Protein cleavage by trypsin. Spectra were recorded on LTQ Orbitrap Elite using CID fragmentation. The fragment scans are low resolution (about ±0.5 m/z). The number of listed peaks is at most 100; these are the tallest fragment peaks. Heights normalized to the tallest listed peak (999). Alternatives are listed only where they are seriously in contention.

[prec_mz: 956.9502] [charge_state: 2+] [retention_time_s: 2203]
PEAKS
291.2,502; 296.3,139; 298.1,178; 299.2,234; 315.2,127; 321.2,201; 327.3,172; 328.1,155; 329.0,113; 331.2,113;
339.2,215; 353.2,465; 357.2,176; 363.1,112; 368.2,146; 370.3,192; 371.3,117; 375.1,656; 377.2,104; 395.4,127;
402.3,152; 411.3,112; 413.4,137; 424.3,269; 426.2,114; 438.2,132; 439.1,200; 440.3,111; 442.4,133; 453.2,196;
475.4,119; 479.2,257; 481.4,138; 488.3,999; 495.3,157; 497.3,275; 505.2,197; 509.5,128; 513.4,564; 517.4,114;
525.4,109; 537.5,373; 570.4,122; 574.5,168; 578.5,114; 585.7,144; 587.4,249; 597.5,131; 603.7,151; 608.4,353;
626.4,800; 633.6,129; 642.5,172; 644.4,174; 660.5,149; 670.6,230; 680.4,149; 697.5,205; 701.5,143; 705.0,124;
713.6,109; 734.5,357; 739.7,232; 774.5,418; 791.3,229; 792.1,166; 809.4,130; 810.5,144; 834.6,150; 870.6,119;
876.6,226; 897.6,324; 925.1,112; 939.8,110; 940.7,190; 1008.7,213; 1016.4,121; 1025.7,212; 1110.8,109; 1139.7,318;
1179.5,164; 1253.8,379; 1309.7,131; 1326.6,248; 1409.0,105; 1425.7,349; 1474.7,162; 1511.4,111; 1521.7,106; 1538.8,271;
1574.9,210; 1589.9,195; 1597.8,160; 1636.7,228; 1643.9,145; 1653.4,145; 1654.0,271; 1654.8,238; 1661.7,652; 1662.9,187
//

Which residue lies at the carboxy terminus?
It is lysine (K).

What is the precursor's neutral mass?
The expression (m/z − 1.00728) × 2 evaluates to 1911.886 Da.

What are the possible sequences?
HNSGTYNNQYM(ox)VLDLK
Assignment confidence: confident

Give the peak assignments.
321.2 is b3-H2O; 339.2 is b3; 368.2 is a4; 375.1 is y3; 479.2 is b5-H2O; 488.3 is y4; 497.3 is b5; 513.4 is y8^2; 570.4 is y5-NH3 or y9^2; 587.4 is y5; 642.5 is b6-H2O; 660.5 is b6; 734.5 is y6; 774.5 is b7; 897.6 is y7; 1016.4 is b9; 1025.7 is y8; 1139.7 is y9; 1179.5 is b10; 1253.8 is y10; 1326.6 is b11; 1425.7 is b12; 1521.7 is b13-NH3; 1538.8 is b13; 1574.9 is y13; 1636.7 is b14-NH3; 1661.7 is y14; 1662.9 is y14+i